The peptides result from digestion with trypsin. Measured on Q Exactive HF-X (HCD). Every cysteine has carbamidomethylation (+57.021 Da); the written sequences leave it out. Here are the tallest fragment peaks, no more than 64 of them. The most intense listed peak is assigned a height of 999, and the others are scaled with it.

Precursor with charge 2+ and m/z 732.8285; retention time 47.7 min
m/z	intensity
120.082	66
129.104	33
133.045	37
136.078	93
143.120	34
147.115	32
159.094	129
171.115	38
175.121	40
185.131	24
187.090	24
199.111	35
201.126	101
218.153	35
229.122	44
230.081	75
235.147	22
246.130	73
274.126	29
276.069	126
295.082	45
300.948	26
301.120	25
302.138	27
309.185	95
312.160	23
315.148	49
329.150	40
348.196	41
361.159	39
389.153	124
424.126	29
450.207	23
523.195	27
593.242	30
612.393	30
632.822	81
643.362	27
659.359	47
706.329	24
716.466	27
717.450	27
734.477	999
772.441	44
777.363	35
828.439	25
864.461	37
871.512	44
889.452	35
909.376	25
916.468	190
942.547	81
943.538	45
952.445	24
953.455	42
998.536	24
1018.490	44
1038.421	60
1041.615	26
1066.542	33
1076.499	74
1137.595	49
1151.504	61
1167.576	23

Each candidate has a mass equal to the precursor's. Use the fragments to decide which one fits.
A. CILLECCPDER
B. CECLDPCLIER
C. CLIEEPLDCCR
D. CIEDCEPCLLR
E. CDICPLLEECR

E (CDICPLLEECR).

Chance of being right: 99%
Marked peaks: 175.121 is y1 +R, 593.242 is y4 +EEC, 706.329 is y5 +L, 916.468 is y7 +PL, 1076.499 is y8 +C, 276.069 is b2 +CD, 389.153 is b3 +I, 133.045 is a1, 361.159 is a3
Probably co-isolated: ALYVETEDAVQAR (2+), giving 185.131 is b2, 348.196 is b3, 659.359 is y6, 889.452 is y8, 1018.490 is y9